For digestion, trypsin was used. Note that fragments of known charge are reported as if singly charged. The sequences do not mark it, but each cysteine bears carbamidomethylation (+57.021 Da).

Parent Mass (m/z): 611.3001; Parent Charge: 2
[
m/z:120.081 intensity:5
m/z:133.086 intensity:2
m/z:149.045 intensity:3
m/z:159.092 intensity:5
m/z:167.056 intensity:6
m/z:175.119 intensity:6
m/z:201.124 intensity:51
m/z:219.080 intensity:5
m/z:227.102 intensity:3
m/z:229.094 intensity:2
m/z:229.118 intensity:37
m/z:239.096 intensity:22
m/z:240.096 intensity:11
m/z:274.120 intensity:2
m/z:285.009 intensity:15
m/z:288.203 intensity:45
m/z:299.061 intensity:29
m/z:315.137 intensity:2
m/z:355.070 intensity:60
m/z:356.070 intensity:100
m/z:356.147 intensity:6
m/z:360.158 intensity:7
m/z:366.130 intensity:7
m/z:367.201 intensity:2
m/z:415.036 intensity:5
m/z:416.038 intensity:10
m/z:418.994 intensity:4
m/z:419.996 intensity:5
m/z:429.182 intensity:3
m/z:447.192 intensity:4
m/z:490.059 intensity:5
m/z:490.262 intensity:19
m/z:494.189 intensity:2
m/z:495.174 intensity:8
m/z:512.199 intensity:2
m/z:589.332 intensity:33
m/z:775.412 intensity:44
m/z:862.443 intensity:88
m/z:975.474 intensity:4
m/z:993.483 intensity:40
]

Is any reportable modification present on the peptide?
No modification to report.

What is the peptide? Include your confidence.
1. DLMSWVSDIR [0.99]

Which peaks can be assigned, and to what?
* 862.443 = y(7)
* 201.124 = a(2)
* 288.203 = y(2)
* 775.412 = y(6)
* 993.483 = y(8)
* 229.118 = b(2)
* 589.332 = y(5)
* 490.262 = y(4)
* 360.158 = b(3)
* 175.119 = y(1)
* 219.080 = int. MS
* 159.092 = imm(W)
* 447.192 = b(4)
* 975.474 = y(8)-H2O
* 429.182 = b(4)-H2O
* 274.120 = int. SW